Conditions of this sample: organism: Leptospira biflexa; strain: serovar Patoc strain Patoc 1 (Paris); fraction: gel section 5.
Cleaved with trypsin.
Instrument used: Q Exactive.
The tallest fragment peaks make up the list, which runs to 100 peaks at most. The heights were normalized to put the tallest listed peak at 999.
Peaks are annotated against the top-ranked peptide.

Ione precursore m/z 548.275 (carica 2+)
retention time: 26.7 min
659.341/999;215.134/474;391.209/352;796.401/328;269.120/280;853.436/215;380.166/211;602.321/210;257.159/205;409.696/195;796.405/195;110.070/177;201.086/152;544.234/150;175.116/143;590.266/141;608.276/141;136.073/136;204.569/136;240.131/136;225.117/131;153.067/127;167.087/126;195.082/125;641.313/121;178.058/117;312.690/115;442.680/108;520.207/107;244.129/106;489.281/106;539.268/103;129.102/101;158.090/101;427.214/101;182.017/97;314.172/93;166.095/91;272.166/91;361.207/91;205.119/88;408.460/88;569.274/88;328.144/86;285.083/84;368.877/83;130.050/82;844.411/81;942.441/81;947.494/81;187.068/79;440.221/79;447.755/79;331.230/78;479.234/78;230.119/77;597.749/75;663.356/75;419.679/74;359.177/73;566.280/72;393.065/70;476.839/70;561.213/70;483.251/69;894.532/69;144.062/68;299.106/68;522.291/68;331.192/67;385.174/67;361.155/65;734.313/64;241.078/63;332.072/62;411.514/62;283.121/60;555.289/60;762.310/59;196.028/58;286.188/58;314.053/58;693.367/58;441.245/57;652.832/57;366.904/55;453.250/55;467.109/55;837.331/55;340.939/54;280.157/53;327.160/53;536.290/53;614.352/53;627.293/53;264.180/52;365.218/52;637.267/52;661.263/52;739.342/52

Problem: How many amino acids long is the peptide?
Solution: Its length is 10 residues.

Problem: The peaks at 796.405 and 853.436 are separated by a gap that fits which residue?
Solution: Delta = 57.031; match: glycine (G) (residue mass 57.021).

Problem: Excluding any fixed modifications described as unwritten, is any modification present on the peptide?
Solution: No modifications to list.

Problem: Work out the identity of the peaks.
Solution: [(175.116, "y1"), (602.321, "y5"), (659.341, "y6"), (796.405, "y7"), (853.436, "y8"), (427.214, "y8++"), (608.276, "b6"), (158.090, "y1-NH3"), (225.117, "b2-H2O"), (590.266, "b6-H2O"), (215.134, "a2"), (539.268, "p-H2O++"), (110.070, "Imm-H")]

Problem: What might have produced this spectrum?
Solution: EIGHGNLAER, high, 99%

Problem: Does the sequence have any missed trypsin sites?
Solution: Count: 0.

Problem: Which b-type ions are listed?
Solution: b6.

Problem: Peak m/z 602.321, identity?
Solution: The peak at m/z 602.321 is the ion y5, which here means the last 5 residues (NLAER), charge 1+.